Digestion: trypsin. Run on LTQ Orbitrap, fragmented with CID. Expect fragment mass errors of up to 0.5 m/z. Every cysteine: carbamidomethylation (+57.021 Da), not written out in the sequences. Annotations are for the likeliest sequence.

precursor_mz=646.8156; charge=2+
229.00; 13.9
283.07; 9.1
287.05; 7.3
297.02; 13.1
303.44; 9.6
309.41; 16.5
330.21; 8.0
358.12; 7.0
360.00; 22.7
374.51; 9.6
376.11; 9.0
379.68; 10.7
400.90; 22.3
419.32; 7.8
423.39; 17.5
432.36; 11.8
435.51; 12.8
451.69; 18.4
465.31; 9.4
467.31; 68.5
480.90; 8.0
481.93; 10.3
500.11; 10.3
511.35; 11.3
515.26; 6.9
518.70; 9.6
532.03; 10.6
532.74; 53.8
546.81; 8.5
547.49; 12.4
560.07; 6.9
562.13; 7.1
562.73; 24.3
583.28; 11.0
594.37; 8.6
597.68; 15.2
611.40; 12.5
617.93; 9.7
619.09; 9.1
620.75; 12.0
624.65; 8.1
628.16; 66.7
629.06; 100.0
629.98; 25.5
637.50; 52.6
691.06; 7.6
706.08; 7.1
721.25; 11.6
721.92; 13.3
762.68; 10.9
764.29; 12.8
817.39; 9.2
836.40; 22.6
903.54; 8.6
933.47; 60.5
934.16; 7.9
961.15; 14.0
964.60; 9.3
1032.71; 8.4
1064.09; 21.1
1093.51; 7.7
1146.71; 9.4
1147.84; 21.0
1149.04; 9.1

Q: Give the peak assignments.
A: y8^2 (467.31); y8 (933.47); y9^2 (532.74); precursor-18^2 (637.50); b3 (360.00); y7 (836.40); b2 (229.00); b7-18 (764.29); y6 (721.25); y4 (511.35)

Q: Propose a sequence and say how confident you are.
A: EVMPDPIYNSK 99%

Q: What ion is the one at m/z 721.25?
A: Ion: y6. m/z: 721.25. Corresponds to the last 6 residues (PIYNSK), charge 1+.

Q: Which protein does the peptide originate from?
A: Small ribosomal subunit protein uS7 (rpsG, A0A2T5IPA7), residues 11 to 21.

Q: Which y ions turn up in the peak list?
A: y4, y6, y7, y8 and y9.

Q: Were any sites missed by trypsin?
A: Zero.